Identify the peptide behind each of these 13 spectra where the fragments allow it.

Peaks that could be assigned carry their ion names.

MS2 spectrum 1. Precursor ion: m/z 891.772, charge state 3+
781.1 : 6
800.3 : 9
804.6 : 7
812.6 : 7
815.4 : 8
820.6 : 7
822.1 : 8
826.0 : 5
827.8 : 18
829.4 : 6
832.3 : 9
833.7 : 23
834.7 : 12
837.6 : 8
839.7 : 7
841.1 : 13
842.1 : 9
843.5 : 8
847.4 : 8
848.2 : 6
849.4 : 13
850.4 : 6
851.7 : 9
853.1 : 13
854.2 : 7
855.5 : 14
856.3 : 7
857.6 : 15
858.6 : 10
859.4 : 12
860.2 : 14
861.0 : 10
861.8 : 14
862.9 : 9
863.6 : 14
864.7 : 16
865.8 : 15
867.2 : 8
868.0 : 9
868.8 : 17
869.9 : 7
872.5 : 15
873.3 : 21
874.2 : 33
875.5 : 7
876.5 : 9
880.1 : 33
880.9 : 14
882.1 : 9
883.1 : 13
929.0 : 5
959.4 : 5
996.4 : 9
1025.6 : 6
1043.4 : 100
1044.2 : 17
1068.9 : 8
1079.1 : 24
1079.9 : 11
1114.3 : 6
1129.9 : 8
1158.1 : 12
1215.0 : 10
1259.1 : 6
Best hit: unidentified

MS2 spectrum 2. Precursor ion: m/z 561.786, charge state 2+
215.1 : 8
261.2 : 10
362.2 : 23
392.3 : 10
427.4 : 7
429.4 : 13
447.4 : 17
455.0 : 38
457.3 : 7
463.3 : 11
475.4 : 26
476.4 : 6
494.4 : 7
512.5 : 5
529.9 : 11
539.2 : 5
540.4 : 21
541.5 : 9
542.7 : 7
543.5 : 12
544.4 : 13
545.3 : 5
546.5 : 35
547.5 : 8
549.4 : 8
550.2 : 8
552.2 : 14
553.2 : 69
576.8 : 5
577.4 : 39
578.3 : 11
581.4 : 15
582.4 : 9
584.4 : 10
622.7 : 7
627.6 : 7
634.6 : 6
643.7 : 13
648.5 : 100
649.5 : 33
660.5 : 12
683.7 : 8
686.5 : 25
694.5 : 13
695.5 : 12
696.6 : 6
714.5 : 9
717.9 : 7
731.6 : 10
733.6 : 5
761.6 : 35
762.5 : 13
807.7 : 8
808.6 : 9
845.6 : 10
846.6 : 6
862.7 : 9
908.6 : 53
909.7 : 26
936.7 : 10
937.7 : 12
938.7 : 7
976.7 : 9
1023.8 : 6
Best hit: no peptide assigned

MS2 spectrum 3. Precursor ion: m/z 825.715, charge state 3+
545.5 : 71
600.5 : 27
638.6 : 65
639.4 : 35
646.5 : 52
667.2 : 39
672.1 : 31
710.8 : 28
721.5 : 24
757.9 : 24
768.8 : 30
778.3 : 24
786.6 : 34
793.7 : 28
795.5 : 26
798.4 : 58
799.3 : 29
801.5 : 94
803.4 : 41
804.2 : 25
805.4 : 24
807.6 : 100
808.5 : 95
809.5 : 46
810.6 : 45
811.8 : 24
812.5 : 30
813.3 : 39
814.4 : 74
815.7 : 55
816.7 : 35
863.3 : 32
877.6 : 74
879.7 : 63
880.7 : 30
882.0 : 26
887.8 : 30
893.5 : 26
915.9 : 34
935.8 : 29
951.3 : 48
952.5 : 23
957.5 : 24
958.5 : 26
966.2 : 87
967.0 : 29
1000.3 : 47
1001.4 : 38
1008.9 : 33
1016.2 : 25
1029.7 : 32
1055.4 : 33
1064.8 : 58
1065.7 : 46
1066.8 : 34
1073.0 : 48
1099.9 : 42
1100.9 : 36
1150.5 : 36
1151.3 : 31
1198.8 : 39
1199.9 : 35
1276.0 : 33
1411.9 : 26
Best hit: unidentified

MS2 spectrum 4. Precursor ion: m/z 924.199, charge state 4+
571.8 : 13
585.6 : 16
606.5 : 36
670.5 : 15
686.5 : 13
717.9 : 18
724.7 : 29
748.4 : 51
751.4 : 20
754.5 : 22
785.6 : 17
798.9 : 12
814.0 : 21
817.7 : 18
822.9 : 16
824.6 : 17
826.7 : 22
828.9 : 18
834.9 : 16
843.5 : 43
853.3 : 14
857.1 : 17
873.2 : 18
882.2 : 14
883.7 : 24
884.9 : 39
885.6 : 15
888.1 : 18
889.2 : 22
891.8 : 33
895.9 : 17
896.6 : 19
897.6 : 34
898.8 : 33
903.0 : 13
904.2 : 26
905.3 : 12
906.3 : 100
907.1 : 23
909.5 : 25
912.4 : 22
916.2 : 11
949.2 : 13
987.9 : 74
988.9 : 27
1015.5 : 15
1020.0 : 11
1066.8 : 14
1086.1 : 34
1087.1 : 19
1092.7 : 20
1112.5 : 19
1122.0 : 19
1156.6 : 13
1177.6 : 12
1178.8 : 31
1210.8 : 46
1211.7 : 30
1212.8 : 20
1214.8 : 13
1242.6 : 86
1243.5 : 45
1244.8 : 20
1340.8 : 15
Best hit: no confident match

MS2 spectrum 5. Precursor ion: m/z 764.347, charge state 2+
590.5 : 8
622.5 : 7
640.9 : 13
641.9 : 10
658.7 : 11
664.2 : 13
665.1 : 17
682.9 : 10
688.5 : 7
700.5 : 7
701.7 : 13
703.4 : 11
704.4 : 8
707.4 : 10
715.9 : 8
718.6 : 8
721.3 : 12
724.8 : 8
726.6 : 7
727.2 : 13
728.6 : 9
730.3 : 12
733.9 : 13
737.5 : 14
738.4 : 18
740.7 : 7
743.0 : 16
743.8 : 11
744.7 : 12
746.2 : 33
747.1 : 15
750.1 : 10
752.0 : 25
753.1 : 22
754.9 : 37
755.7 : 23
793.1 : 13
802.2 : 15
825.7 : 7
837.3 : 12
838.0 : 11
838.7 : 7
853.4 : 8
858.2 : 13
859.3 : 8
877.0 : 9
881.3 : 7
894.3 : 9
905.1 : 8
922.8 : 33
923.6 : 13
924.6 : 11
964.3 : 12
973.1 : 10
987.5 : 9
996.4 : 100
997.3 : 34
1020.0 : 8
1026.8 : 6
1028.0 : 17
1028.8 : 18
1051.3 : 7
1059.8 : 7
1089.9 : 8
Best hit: no peptide assigned

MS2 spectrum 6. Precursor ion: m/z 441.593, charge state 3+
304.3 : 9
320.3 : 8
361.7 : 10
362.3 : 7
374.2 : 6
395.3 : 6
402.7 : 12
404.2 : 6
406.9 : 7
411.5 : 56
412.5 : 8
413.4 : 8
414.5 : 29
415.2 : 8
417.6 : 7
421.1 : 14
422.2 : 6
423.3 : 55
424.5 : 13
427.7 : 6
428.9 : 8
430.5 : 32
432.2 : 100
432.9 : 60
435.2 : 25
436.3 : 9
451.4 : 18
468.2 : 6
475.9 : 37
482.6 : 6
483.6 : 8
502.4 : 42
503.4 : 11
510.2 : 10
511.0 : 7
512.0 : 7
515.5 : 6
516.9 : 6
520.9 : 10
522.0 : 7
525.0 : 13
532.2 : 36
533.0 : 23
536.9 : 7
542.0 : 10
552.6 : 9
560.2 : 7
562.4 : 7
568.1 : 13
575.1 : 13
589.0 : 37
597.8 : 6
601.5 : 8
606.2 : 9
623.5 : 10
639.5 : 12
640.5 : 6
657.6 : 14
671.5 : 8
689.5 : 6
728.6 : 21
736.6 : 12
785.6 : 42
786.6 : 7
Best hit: no reliable match

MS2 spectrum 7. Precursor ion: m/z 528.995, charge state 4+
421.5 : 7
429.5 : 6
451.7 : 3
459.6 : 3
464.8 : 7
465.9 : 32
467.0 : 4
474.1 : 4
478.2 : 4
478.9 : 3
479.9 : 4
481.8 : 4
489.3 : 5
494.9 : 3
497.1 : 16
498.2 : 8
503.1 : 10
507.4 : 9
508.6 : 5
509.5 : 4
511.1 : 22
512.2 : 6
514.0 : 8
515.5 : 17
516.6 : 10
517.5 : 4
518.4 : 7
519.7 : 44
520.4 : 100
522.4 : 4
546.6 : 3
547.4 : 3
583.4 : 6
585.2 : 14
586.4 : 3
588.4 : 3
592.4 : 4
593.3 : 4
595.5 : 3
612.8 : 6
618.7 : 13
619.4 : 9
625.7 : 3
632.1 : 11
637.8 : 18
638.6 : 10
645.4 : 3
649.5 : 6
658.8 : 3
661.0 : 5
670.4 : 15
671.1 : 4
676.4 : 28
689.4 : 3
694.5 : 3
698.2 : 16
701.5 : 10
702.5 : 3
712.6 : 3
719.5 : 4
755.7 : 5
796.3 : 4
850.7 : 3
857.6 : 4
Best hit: unassigned

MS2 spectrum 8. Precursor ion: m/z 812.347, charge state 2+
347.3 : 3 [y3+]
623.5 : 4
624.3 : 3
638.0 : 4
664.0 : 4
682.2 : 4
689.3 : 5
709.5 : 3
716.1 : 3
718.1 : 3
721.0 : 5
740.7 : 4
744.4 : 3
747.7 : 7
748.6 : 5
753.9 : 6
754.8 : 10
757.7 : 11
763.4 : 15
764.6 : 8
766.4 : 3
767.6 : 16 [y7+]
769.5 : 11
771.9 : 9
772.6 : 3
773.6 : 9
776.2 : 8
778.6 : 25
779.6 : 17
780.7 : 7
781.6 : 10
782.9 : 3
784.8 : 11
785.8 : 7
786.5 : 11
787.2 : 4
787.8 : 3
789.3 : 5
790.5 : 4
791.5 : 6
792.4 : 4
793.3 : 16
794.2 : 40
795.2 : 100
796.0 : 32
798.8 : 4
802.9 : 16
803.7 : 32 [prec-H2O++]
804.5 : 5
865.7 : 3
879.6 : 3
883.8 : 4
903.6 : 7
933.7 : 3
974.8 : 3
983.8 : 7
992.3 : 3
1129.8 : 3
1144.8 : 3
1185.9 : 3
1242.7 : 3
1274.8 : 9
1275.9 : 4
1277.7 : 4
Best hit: QYM[Oxidation]DSTDGSYIEAK 0.30

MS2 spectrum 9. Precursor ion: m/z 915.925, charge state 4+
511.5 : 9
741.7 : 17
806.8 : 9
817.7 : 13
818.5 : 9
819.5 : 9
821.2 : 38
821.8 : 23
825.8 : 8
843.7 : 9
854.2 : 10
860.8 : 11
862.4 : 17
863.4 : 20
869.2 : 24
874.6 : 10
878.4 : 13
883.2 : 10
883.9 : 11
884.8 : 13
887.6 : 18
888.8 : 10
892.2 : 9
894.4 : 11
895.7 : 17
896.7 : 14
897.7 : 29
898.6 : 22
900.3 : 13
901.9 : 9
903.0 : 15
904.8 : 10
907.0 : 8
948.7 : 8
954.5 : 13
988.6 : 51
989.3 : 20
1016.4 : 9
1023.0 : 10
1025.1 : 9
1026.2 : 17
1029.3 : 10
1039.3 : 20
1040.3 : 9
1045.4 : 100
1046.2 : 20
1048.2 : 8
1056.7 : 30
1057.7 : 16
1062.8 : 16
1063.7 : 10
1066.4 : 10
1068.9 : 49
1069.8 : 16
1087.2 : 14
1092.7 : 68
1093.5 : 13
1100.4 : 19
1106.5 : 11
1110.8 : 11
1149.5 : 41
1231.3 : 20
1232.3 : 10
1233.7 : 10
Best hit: unknown

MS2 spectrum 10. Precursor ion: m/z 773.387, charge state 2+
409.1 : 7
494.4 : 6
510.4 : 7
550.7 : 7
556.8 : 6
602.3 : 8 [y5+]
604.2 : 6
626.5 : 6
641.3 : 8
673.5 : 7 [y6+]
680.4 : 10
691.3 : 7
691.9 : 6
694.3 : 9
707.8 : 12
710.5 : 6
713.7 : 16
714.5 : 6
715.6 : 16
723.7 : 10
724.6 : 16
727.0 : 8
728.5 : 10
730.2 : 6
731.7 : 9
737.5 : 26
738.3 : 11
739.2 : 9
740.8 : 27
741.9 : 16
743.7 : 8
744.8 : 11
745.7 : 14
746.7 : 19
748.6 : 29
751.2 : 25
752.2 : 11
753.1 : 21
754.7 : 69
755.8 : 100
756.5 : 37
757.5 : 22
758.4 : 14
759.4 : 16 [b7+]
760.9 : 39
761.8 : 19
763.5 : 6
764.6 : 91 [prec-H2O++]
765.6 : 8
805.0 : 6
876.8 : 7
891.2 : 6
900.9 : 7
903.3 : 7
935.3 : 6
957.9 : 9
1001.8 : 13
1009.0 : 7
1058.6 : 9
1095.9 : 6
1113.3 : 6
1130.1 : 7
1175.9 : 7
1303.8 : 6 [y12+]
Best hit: QNQSSTLNAADIQR 0.55

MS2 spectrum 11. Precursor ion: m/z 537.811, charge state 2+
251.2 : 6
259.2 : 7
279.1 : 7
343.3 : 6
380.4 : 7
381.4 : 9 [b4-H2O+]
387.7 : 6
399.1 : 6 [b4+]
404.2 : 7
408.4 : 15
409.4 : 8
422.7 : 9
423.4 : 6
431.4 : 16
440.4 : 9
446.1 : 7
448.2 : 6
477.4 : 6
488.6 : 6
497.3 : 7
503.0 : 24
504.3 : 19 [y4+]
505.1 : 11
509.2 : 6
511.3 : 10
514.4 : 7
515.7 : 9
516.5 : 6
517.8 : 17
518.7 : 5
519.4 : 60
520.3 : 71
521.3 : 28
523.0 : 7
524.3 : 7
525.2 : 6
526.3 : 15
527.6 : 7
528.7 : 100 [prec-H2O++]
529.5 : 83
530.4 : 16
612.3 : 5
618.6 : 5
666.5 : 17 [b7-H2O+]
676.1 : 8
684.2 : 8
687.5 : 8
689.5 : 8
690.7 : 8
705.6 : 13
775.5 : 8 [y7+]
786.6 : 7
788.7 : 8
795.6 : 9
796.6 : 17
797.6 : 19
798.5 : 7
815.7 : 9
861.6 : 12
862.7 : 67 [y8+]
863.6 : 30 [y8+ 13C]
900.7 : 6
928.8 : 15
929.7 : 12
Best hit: VLSVTALTDR 0.75

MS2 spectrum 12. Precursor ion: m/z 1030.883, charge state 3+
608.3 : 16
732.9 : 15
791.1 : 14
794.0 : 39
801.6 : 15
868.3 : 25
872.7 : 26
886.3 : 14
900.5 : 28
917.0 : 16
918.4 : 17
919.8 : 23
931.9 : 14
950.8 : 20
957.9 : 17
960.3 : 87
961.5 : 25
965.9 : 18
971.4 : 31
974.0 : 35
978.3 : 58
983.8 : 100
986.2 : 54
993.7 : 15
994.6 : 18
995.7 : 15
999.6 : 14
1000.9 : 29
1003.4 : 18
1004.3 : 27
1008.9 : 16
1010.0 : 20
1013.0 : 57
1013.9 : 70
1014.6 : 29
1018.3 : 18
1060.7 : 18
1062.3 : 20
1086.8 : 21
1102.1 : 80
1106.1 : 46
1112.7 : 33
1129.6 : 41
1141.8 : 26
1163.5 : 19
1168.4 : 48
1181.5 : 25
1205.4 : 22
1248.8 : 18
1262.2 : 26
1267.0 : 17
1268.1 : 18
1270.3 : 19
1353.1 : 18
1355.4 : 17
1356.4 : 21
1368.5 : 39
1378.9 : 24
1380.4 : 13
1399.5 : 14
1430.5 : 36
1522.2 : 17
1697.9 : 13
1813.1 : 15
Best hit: unknown

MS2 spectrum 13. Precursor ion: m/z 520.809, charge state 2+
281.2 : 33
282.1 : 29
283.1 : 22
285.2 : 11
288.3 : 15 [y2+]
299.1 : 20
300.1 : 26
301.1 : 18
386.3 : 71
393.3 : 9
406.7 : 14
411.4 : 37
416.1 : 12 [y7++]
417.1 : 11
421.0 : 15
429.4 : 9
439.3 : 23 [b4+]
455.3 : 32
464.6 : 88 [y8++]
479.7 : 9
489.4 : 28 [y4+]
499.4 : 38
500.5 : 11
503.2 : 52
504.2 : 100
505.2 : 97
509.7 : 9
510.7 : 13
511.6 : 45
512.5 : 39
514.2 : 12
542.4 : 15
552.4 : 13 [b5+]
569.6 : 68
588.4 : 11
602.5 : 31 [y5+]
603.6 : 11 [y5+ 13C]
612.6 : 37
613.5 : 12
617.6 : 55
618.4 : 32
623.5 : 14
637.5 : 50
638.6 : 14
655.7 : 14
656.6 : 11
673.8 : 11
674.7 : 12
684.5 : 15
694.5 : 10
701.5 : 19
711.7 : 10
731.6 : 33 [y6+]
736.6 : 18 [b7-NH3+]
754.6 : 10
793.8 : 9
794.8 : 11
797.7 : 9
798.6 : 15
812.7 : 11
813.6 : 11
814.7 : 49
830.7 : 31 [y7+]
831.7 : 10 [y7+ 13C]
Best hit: LPVELSNLR 0.80

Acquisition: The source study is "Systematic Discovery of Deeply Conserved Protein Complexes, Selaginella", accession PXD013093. The sample was sourced from Selaginella moellendorffii. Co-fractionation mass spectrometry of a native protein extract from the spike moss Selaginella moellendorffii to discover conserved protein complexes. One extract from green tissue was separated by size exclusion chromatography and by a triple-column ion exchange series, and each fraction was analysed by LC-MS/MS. Enzyme: trypsin. The mass spectrometer used for acquisition was Orbitrap Fusion Lumos. Fragment m/z values are accurate only to about 0.5.